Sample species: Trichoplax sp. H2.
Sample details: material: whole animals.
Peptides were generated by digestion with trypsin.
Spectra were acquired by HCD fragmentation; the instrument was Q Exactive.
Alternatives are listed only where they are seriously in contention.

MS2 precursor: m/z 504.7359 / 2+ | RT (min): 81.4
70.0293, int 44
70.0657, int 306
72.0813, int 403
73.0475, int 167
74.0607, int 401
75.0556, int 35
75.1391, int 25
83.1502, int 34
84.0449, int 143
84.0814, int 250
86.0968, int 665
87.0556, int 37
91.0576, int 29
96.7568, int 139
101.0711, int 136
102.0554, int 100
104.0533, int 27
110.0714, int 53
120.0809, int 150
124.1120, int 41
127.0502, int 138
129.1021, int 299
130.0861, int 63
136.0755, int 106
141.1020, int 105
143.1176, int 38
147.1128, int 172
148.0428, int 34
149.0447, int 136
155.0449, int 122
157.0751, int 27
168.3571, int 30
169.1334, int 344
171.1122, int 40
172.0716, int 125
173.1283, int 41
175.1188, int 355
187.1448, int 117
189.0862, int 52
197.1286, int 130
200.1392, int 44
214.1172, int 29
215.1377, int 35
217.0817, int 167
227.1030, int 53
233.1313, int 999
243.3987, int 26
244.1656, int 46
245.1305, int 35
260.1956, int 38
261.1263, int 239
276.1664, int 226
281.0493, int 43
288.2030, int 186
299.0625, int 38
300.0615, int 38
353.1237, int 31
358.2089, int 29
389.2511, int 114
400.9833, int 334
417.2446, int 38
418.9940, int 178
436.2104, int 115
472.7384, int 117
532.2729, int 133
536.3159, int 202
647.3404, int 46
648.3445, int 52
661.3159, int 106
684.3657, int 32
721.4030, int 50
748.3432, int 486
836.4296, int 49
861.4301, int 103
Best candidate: M[+15.9949]LSEDELR [99%]
Mods: oxidation on M1; Mass error: -2.1 ppm; Bonds covered: 7 of 7; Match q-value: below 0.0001; Neutral mass: 1007.457 Da; Residues whose order the peaks leave open: none
Matched peaks:
  84.0449 imm(E-H2O)
  86.0968 imm(L/I)
  102.0554 imm(E)
  104.0533 imm(M)
  175.1188 y1
  197.1286 b2-CH4SO
  233.1313 a2
  261.1263 b2
  288.2030 y2
  417.2446 y3
  472.7384 prec-CH4SO++
  532.2729 y4
  661.3159 y5
  748.3432 y6
  861.4301 y7